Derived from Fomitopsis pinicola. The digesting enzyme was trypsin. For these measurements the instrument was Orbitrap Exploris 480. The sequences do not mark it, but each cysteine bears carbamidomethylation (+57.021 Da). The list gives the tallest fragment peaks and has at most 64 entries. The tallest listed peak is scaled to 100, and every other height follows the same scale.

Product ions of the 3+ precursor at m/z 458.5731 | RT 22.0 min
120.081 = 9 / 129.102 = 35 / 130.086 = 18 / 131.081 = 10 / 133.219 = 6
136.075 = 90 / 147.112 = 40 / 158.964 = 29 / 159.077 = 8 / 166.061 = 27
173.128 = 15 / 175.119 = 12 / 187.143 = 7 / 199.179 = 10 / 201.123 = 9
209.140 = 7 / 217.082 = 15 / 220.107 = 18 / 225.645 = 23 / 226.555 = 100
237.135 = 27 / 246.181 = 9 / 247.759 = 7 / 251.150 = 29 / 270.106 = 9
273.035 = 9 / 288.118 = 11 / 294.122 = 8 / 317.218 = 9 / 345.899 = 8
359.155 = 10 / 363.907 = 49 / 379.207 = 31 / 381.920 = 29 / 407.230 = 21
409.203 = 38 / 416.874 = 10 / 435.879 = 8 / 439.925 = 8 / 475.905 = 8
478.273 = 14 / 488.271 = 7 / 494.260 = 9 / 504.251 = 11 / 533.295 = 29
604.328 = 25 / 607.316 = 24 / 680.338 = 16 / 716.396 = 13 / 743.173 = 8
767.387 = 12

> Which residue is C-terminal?
It is lysine (K).

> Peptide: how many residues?
Its length is 12 residues.

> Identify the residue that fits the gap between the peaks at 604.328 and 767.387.
The difference is 163.059, which corresponds to tyrosine (Y), residue mass 163.063.

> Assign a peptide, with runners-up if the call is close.
1. LHQVEYASEAVK, probability 0.99

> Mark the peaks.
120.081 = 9 unknown / 129.102 = 35 y1-H2O / 130.086 = 18 y1-NH3 / 131.081 = 10 unknown / 133.219 = 6 unknown
136.075 = 90 imm. Y / 147.112 = 40 y1 / 158.964 = 29 unknown / 159.077 = 8 unknown / 166.061 = 27 unknown
173.128 = 15 unknown / 175.119 = 12 unknown / 187.143 = 7 unknown / 199.179 = 10 unknown / 201.123 = 9 unknown
209.140 = 7 unknown / 217.082 = 15 unknown / 220.107 = 18 unknown / 225.645 = 23 unknown / 226.555 = 100 unknown
237.135 = 27 unknown / 246.181 = 9 y2 / 247.759 = 7 unknown / 251.150 = 29 b2 / 270.106 = 9 internal-ASE-H2O
273.035 = 9 unknown / 288.118 = 11 internal-ASE / 294.122 = 8 unknown / 317.218 = 9 y3 / 345.899 = 8 unknown
359.155 = 10 internal-ASEA / 363.907 = 49 unknown / 379.207 = 31 b3 / 381.920 = 29 unknown / 407.230 = 21 unknown
409.203 = 38 unknown / 416.874 = 10 unknown / 435.879 = 8 unknown / 439.925 = 8 unknown / 475.905 = 8 unknown
478.273 = 14 b4 / 488.271 = 7 unknown / 494.260 = 9 unknown / 504.251 = 11 unknown / 533.295 = 29 y5
604.328 = 25 y6 / 607.316 = 24 b5 / 680.338 = 16 unknown / 716.396 = 13 unknown / 743.173 = 8 unknown
767.387 = 12 y7

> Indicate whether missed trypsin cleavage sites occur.
No.

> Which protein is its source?
Proteasome subunit alpha type (DAEQUDRAFT_742691, A0A165U9K5, Daedalea quercina), residues 19 to 30 (shared; other genes: 1).